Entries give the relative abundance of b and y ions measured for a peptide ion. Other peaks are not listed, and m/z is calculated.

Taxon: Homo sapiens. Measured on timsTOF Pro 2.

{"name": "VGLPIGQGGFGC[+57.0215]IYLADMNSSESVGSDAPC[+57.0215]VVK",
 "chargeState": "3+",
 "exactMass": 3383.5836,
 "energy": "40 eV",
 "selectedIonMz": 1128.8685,
 "peak_list": [[246.181, 51, "y2"], [270.181, 66, "b3"], [345.250, 59, "y3"], [480.318, 72, "b5"], [505.280, 66, "y4"], [537.340, 54, "b6"], [602.333, 91, "y5"], [665.398, 36, "b7"], [673.370, 66, "y6"], [711.332, 89, "y14^2+"], [722.420, 71, "b8"], [788.397, 69, "y7"], [875.429, 43, "y8"], [926.509, 77, "b10"], [926.906, 43, "y18^2+"], [932.451, 98, "y9"], [983.531, 20, "b11"], [1031.519, 58, "y10"], [1118.551, 49, "y11"], [1143.562, 31, "b12"], [1201.537, 38, "y22^2+"], [1230.048, 100, "y23^2+"], [1247.594, 9, "y12"], [1256.646, 49, "b13"], [1334.626, 31, "y13"], [1360.604, 50, "y26^2+"], [1419.709, 61, "b14"], [1532.793, 57, "b15"], [1535.701, 20, "y15"], [1666.741, 47, "y16"]]}

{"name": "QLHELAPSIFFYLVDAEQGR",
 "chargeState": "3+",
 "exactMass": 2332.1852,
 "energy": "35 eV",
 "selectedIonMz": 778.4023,
 "peak_list": [[360.199, 32, "y3"], [379.209, 30, "b3"], [489.242, 23, "y4"], [560.279, 40, "y5"], [568.809, 63, "b10^2+"], [621.336, 36, "b5"], [642.343, 23, "b11^2+"], [675.306, 75, "y6"], [692.373, 51, "b6"], [723.874, 72, "b12^2+"], [772.891, 35, "y13^2+"], [774.374, 100, "y7"], [789.425, 19, "b7"], [876.457, 19, "b8"], [887.458, 26, "y8"], [887.464, 9, "b15^2+"], [989.541, 25, "b9"], [1050.521, 10, "y9"], [1051.533, 24, "b18^2+"], [1136.610, 20, "b10"], [1197.590, 8, "y10"], [1283.678, 9, "b11"], [1344.658, 10, "y11"], [1446.742, 11, "b12"]]}

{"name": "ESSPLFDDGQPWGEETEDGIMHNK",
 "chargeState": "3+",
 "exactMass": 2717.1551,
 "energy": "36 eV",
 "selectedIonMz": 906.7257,
 "peak_list": [[304.114, 46, "b3"], [514.251, 39, "b5"], [529.255, 32, "y4"], [587.264, 17, "y10^2+"], [642.339, 17, "y5"], [651.785, 43, "y11^2+"], [661.319, 43, "b6"], [699.361, 25, "y6"], [773.336, 34, "y13^2+"], [776.346, 19, "b7"], [814.388, 32, "y7"], [821.862, 51, "y14^2+"], [885.891, 46, "y15^2+"], [914.402, 43, "y16^2+"], [943.430, 41, "y8"], [971.915, 41, "y17^2+"], [1029.429, 43, "y18^2+"], [1044.478, 57, "y9"], [1076.453, 37, "b10"], [1102.963, 39, "y19^2+"], [1159.505, 28, "y20^2+"], [1173.506, 15, "b11"], [1173.521, 33, "y10"], [1208.031, 100, "y21^2+"], [1251.547, 25, "y22^2+"], [1359.584, 44, "y12"]]}

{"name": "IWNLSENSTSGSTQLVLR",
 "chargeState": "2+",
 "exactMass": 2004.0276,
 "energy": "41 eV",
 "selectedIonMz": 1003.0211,
 "peak_list": [[288.203, 50, "y2"], [300.171, 92, "b2"], [387.271, 67, "y3"], [414.214, 76, "b3"], [500.355, 30, "y4"], [527.298, 63, "b4"], [614.330, 100, "b5"], [628.414, 60, "y5"], [729.462, 32, "y6"], [743.372, 33, "b6"], [816.494, 36, "y7"], [857.415, 46, "b7"], [873.515, 46, "y8"], [944.447, 39, "b8"], [960.547, 58, "y9"], [1045.495, 68, "b9"], [1061.595, 17, "y10"], [1132.527, 54, "b10"], [1148.627, 69, "y11"], [1189.548, 60, "b11"], [1262.670, 54, "y12"], [1391.713, 25, "y13"], [1478.745, 24, "y14"], [1591.829, 18, "y15"]]}